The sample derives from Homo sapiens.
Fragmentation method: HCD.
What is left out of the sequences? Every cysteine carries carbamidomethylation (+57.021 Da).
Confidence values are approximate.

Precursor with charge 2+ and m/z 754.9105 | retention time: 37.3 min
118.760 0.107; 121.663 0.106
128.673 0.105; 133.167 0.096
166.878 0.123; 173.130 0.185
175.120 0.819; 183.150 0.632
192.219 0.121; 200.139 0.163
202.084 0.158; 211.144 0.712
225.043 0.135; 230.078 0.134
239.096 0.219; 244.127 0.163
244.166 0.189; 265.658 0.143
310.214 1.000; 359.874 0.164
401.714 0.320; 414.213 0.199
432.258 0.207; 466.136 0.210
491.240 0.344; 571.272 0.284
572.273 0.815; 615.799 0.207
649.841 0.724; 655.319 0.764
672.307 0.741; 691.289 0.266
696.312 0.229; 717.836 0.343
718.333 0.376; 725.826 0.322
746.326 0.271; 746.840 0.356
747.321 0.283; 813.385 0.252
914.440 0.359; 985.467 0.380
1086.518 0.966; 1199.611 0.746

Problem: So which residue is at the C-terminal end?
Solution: Arginine [R].

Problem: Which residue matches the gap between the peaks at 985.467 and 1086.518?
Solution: The step is 101.051; threonine (T) has residue mass 101.048 and matches it.

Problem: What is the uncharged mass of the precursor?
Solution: The value is 1507.806 Da, the product of (m/z − 1.00728) and 2.

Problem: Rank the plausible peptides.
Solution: PIVLTATHEDKER
ID confidence: 99%

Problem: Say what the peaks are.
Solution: 310.214 [b3]; 1086.518 [y9]; 175.120 [y1]; 1199.611 [y10]; 649.841 [y11++]; 211.144 [b2]; 183.150 [a2]; 985.467 [y8]; 914.440 [y7]; 813.385 [y6]; 432.258 [y3]